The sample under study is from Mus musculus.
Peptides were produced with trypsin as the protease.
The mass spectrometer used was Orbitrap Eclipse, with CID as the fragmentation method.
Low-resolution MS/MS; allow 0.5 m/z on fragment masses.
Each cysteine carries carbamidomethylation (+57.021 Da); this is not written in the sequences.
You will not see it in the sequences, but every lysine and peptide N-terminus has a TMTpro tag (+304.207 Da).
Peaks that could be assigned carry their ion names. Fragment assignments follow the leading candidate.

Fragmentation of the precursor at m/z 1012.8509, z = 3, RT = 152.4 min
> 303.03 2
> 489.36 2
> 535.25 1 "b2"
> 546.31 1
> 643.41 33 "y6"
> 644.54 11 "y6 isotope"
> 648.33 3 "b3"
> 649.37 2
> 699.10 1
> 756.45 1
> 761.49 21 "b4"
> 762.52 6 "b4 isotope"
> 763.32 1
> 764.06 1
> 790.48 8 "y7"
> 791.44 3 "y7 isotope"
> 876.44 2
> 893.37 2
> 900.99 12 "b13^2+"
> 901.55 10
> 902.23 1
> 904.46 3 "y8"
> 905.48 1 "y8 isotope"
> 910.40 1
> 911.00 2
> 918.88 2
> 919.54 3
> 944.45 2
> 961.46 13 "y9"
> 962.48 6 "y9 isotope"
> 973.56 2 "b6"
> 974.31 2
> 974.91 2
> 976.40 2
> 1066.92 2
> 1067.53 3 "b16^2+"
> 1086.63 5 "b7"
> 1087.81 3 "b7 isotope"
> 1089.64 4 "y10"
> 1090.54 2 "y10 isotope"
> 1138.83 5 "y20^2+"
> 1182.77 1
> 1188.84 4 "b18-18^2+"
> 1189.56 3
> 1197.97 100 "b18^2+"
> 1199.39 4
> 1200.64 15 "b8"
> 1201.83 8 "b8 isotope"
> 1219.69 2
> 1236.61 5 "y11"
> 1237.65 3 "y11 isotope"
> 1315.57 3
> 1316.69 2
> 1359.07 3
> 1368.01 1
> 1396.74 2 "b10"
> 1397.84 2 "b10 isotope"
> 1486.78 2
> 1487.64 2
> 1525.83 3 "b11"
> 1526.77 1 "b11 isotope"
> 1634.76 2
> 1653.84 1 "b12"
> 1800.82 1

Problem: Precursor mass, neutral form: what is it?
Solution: 3035.531 Da, the result of (m/z minus 1.00728) times 3.

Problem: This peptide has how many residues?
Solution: Number of residues: 24.

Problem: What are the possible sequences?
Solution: DDLLPDLNPVEQFFQGNFPGSVQR [99%]

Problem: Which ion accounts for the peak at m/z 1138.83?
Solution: m/z 1138.83 is due to y20^2+, that is, the last 20 residues (PDLNPVEQFFQGNFPGSVQR), charge 2+.

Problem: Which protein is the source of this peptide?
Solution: Retinal-specific phospholipid-transporting ATPase ABCA4 (Abca4, O35600), residues 2175 to 2198.

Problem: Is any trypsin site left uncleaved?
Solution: There are none.

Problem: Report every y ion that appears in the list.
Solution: y6, y7, y8, y9, y10, y11 and y20.